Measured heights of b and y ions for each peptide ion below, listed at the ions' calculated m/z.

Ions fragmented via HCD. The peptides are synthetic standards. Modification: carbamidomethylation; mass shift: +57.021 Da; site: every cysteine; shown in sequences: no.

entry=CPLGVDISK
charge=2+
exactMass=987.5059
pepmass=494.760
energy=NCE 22
• 147.113 26 [y1]
• 234.145 23 [y2]
• 258.091 19 [b2]
• 347.229 24 [y3]
• 366.219 10 [y7++]
• 371.175 60 [b3]
• 414.745 45 [y8++]
• 428.196 6 [b4]
• 527.265 5 [b5]
• 561.324 15 [y5]
• 618.346 100 [y6]
• 642.292 21 [b6]
• 731.430 56 [y7]
• 755.376 8 [b7]
• 828.483 15 [y8]
• 842.408 8 [b8]

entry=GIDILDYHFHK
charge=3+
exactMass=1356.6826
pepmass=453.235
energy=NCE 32
• 147.113 37 [y1]
• 171.113 95 [b2]
• 284.172 65 [y2]
• 284.653 6 [y4++]
• 286.140 40 [b3]
• 366.185 37 [y5++]
• 423.698 29 [y6++]
• 431.240 63 [y3]
• 480.240 100 [y7++]
• 536.782 16 [y8++]
• 568.299 43 [y4]
• 594.296 34 [y9++]
• 731.362 62 [y5]
• 846.389 95 [y6]
• 959.473 91 [y7]

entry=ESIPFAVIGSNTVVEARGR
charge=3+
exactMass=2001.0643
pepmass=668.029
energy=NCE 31
• 175.119 1 [y1]
• 217.082 8 [b2]
• 388.242 1 [y3]
• 459.279 3 [y4]
• 544.794 4 [y10++]
• 573.305 24 [y11++]
• 629.847 38 [y12++]
• 679.381 27 [y13++]
• 714.900 50 [y14++]
• 788.434 23 [y15++]
• 836.960 100 [y16++]
• 893.502 2 [y17++]

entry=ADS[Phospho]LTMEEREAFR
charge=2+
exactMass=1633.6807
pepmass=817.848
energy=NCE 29
• 175.119 37 [y1]
• 322.187 9 [y2]
• 393.224 31 [y3]
• 404.209 14 [y6++]
• 468.730 19 [y7++]
• 522.267 10 [y4]
• 534.251 24 [y8++]
• 584.774 54 [y9++]
• 641.316 100 [y10++]
• 678.368 20 [y5]
• 724.816 76 [y11++]
• 782.329 5 [y12++]
• 807.411 18 [y6]
• 936.453 7 [y7]
• 1242.471 3 [b10]
• 1460.576 6 [b12]

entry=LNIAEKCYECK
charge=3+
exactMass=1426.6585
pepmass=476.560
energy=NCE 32
• 147.113 31 [y1]
• 228.134 91 [b2]
• 307.143 64 [y2]
• 341.218 3 [b3]
• 380.144 2 [y5++]
• 436.186 17 [y3]
• 444.191 34 [y6++]
• 508.712 23 [y7++]
• 544.231 100 [y8++]
• 561.268 2 [b9++]
• 599.249 32 [y4]
• 600.773 52 [y9++]
• 641.284 4 [b10++]
• 657.794 40 [y10++]
• 759.280 63 [y5]
• 887.375 33 [y6]
• 1016.418 27 [y7]
• 1087.455 42 [y8]

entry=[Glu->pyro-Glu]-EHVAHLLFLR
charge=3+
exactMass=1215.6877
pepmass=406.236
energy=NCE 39
• 175.119 51 [y1]
• 210.106 1 [b4++]
• 249.098 100 [b2]
• 278.635 13 [b5++]
• 288.203 14 [y2]
• 335.177 2 [b6++]
• 348.167 62 [b3]
• 399.753 9 [y6++]
• 419.204 45 [b4]
• 435.271 54 [y3]
• 548.355 64 [y4]
• 556.263 21 [b5]
• 661.440 30 [y5]
• 669.347 2 [b6]
• 798.498 2 [y6]
• 869.536 1 [y7]

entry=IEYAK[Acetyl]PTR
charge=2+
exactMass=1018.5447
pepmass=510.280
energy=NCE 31
• 175.119 4 [y1]
• 243.134 38 [b2]
• 272.166 2 [y4++]
• 373.219 38 [y3]
• 389.216 13 [y6++]
• 406.197 5 [b3]
• 543.325 22 [y4]
• 614.362 34 [y5]
• 777.425 100 [y6]
• 906.468 34 [y7]

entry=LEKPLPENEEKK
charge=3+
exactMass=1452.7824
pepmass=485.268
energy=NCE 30
• 147.113 17 [y1]
• 243.134 34 [b2]
• 275.208 4 [y2]
• 291.186 3 [b5++]
• 339.713 15 [b6++]
• 371.229 8 [b3]
• 404.234 9 [b7++]
• 437.219 100 [y7++]
• 461.256 3 [b8++]
• 468.282 23 [b4]
• 493.761 3 [y8++]
• 542.288 22 [y9++]
• 581.366 50 [b5]
• 606.335 85 [y10++]
• 647.336 66 [y5]
• 670.856 48 [y11++]
• 776.378 44 [y6]
• 807.461 10 [b7]
• 873.431 75 [y7]
• 986.515 5 [y8]
• 1083.568 37 [y9]

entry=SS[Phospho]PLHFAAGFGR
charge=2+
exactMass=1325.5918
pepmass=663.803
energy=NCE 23
• 175.119 5 [y1]
• 232.140 10 [y2]
• 431.720 27 [y8++]
• 436.230 19 [y4]
• 507.267 18 [y5]
• 536.788 100 [y10++]
• 578.305 46 [y6]
• 602.233 22 [b5]
• 725.373 67 [y7]
• 749.302 10 [b6]
• 820.339 7 [b7]
• 862.432 44 [y8]
• 975.516 30 [y9]

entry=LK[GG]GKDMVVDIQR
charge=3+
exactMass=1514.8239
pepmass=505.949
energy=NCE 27
• 175.119 7 [y1]
• 303.178 8 [y2]
• 315.682 7 [y5++]
• 328.690 3 [b5++]
• 394.210 11 [b6++]
• 413.251 1 [b3]
• 416.262 26 [y3]
• 443.744 22 [b7++]
• 488.250 2 [y8++]
• 493.279 9 [b8++]
• 531.289 82 [y4]
• 541.346 2 [b4]
• 550.792 10 [b9++]
• 580.808 20 [y10++]
• 630.357 100 [y5]
• 656.373 6 [b5]
• 671.363 2 [b11++]
• 701.877 29 [y11++]
• 729.425 15 [y6]
• 787.413 21 [b6]
• 860.466 3 [y7]
• 886.482 22 [b7]
• 975.493 4 [y8]
• 985.550 2 [b8]

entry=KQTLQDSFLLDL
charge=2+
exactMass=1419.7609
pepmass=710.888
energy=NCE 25
• 132.102 12 [y1]
• 247.129 100 [y2]
• 257.161 3 [b2]
• 358.208 6 [b3]
• 360.213 36 [y3]
• 401.209 2 [b7++]
• 471.293 17 [b4]
• 473.297 11 [y4]
• 474.743 15 [b8++]
• 531.285 57 [b9++]
• 587.827 35 [b10++]
• 599.351 17 [b5]
• 620.365 4 [y5]
• 645.340 59 [b11++]
• 707.397 2 [y6]
• 714.378 10 [b6]
• 801.410 12 [b7]
• 822.424 2 [y7]
• 948.479 54 [b8]
• 950.483 4 [y8]
• 1061.563 88 [b9]
• 1063.567 2 [y9]
• 1174.647 44 [b10]
• 1289.674 9 [b11]

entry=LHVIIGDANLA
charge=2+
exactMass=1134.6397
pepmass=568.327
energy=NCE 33
• 203.139 37 [y2]
• 251.150 54 [b2]
• 317.182 2 [y3]
• 350.219 100 [b3]
• 374.721 10 [b7++]
• 410.240 7 [b8++]
• 463.303 79 [b4]
• 467.261 7 [b9++]
• 523.803 5 [b10++]
• 576.387 59 [b5]
• 633.408 14 [b6]
• 748.435 57 [b7]
• 819.472 61 [b8]
• 933.515 96 [b9]

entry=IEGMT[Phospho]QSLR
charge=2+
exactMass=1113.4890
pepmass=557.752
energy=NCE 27
• 175.119 8 [y1]
• 243.134 66 [b2]
• 288.203 4 [y2]
• 300.155 15 [b3]
• 375.235 15 [y3]
• 408.178 2 [y6++]
• 436.688 9 [y7++]
• 501.210 23 [y8++]
• 503.294 15 [y4]
• 684.308 7 [y5]
• 815.348 2 [y6]
• 872.370 100 [y7]
• 1001.412 16 [y8]

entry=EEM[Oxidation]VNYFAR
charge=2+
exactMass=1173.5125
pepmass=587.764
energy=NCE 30
• 175.119 30 [y1]
• 246.156 18 [y2]
• 259.092 6 [b2]
• 393.224 32 [y3]
• 406.128 9 [b3]
• 458.721 5 [y7++]
• 556.288 45 [y4]
• 670.331 100 [y5]
• 769.399 50 [y6]
• 916.435 17 [y7]